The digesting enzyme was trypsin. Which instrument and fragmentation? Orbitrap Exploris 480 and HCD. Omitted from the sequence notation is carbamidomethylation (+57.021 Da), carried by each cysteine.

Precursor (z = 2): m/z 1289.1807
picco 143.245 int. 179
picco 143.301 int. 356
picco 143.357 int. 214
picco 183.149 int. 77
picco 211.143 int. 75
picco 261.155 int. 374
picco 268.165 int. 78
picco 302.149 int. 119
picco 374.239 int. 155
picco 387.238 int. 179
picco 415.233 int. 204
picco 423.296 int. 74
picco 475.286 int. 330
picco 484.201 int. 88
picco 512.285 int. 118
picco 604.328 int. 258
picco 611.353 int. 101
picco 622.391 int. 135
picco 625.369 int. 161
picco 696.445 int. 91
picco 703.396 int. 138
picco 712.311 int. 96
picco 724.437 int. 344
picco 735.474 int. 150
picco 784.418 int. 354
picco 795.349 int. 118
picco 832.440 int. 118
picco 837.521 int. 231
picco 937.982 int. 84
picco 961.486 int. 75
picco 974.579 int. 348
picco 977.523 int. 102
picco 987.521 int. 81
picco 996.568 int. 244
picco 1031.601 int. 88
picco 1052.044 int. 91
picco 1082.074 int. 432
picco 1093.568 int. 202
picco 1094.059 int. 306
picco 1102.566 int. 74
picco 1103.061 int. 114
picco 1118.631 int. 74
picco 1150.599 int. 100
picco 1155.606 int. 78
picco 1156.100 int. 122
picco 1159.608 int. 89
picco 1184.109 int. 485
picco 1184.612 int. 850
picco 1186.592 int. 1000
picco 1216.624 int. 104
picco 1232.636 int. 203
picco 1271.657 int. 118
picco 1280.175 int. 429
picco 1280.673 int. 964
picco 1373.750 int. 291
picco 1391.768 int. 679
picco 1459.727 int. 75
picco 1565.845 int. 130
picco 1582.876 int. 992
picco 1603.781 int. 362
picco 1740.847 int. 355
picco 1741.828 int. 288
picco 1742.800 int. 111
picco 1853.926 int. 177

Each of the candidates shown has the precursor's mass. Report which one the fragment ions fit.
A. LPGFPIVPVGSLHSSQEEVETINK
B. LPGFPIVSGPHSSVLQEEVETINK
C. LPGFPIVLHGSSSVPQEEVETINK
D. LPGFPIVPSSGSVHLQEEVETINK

Option C, LPGFPIVLHGSSSVPQEEVETINK.

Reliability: 0.99
Ion assignments:
183.149  a(2)
211.143  b(2)
261.155  y(2)
268.165  b(3)
302.149  int(PGF)
374.239  y(3)
387.238  a(4)
415.233  b(4)
423.296  int(PIVL)
475.286  y(4)
484.201  int(PQEE)
512.285  b(5)
604.328  y(5)
611.353  int(PGFPIV)
625.369  b(6)
696.445  a(7)
703.396  y(6)
712.311  int(PQEEVE)
724.437  b(7)
832.440  y(7)
837.521  b(8)
937.982  b(18)++
961.486  y(8)
974.579  b(9)
987.521  b(19)++
1031.601  b(10)
1052.044  b(20)++
1082.074  y(20)++
1094.059  b(21)-NH3++
1102.566  b(21)++
1103.061  b(21)++ isotope
1118.631  b(11)
1150.599  b(22)-NH3++
1155.606  y(21)++
1156.100  y(21)++ isotope
1184.109  y(22)++
1184.612  y(22)++ isotope
1186.592  y(10)
1232.636  y(23)++
1280.175  precursor-H2O++
1280.673  precursor-NH3++
1373.750  b(14)-H2O
1391.768  b(14)
1459.727  y(13)
1603.781  y(15)
1740.847  y(16)
1853.926  y(17)